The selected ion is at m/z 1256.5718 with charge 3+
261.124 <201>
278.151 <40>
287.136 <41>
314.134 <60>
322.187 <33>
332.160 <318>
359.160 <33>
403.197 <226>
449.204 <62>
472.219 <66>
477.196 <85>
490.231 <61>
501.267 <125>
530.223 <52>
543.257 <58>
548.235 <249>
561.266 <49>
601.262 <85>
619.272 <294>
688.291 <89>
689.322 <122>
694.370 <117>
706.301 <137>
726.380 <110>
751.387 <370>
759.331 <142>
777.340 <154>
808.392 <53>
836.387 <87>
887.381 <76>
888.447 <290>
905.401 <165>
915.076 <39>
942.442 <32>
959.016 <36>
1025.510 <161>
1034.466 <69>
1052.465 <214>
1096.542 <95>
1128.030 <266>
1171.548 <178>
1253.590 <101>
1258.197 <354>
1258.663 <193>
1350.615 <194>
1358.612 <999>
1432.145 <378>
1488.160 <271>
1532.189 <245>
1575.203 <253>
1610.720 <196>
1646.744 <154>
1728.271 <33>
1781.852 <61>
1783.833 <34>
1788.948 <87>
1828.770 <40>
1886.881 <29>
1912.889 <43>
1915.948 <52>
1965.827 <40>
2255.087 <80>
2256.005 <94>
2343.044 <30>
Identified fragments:
261.124,int PY
287.136,int SAQ
314.134,b_3
322.187,y_2
332.160,int PYA
403.197,int PYAA
449.204,a_4
477.196,b_4
490.231,int PYAAS
530.223,b_5-H2O
548.235,b_5
561.266,int PYAASA
601.262,b_6-H2O
619.272,b_6
688.291,b_7-H2O
694.370,y_6
706.301,b_7
751.387,y_7
759.331,b_8-H2O
777.340,b_8
887.381,b_9-H2O
888.447,y_8
905.401,b_9
1025.510,y_9
1034.466,b_10-H2O
1052.465,b_10
1096.542,y_10
1128.030,y_21 2+
1171.548,y_22 2+
1358.612,y_25 2+
1432.145,y_26 2+
1575.203,y_29 2+
1610.720,b_15
1781.852,y_17
1912.889,y_18
Peptide: TDPYAASAQFPNYSPMNMNMGVNVAAHHGPGAFFR
Confidence: confident
Mods: none; Formula: C167H239N47O48S3; Precursor error: +1.8 ppm; Explained intensity: 69%; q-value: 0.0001; Protein match: Zinc finger protein ZIC 3 (Zic3, Q62521); Protein positions: 206-240; Neutral mass: 3766.694 Da; Order taken from the database: T1-P3, P11-Y13, M16-N17, N19-A25, P30-F33, F34-R35

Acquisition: The analysed material came from Mus musculus. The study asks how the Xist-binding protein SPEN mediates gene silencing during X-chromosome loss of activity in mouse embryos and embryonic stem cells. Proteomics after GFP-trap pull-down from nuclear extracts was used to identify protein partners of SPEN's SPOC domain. Digestion: trypsin. Instrument and fragmentation method: Q Exactive HF-X, HCD.